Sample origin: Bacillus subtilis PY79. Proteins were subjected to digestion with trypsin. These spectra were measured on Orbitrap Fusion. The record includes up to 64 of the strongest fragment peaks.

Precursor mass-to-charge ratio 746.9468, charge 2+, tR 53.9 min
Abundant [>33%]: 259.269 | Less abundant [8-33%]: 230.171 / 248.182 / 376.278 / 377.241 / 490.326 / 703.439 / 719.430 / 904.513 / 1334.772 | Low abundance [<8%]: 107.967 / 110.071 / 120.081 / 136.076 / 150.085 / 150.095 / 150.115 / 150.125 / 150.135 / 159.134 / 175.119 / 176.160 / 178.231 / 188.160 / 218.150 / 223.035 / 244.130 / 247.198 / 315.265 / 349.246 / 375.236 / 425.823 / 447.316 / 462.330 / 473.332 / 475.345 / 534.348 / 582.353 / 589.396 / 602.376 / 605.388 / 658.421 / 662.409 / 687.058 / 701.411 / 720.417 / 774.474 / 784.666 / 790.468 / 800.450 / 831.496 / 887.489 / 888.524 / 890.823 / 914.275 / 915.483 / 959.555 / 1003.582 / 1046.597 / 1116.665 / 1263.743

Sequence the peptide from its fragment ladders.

With m/z 746.9468 and charge 2+, the precursor has a neutral mass of 1491.879 Da.

y ladder from the C-terminus, baseline water + proton = 19.018:
y1 376.278: +357.260 = K(+229.16)
y2 447.316: +71.038 = A
y3 534.348: +87.032 = S
y4 605.388: +71.040 = A
y5 662.409: +57.021 = G
y6 719.430: +57.021 = G
y7 790.468: +71.038 = A
y8 904.513: +114.045 = N
y9 1003.582: +99.069 = V
y10 1116.665: +113.083 = L/I
From the last y ion up to MH+: 376.22 = F with the terminal +229.16

b series, read from the N-terminus, starting from a proton (1.007):
b1 377.241: +376.234 = F with the terminal +229.16
b2 490.326: +113.085 = L/I
b3 589.396: +99.070 = V
b4 703.439: +114.043 = N
b5 774.474: +71.035 = A
b6 831.496: +57.022 = G
b7 888.524: +57.028 = G
b8 959.555: +71.031 = A
b9 1046.597: +87.042 = S
MH+ less water exceeds the last b ion by 428.28, corresponding to a gap that may be A + K(+229.16) (this step gives no order)

Match = [TMT6plex]-FIVNAGGASAK[TMT6plex], mass (calc.) = 1491.882 Da. Caveat: nothing in these steps tells L from I.

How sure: 99%
Assigned peaks: immonium F = 120.081 | whole tag = 230.171 | a(1) = 349.246 | y(1) = 376.278 | b(1) = 377.241 | y(2) = 447.316 | a(2) = 462.330 | b(2) = 490.326 | y(3) = 534.348 | b(3) = 589.396 | y(4) = 605.388 | y(5) = 662.409 | b(4) = 703.439 | y(6) = 719.430 | b(5) = 774.474 | y(7) = 790.468 | b(6) = 831.496 | y(8)-NH3 = 887.489 | b(7) = 888.524 | y(8) = 904.513 | b(8) = 959.555 | y(9) = 1003.582 | b(9) = 1046.597 | y(10) = 1116.665